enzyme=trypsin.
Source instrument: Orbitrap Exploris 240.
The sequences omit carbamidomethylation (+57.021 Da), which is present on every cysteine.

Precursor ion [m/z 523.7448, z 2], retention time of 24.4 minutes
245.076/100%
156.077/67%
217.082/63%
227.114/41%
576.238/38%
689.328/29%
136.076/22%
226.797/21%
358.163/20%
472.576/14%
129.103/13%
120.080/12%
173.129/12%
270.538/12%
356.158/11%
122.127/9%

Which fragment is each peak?
y1: 156.08
y2: 227.11
y3: 356.16
y5: 576.24
y6: 689.33
b2: 245.08
b3: 358.16
a2: 217.08
imm Y: 136.08

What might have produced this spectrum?
- DELLGYEAH [very strong]

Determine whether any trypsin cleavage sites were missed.
Zero.

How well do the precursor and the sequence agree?
m/z calculated: 523.7431. Resulting error: +3.3 ppm.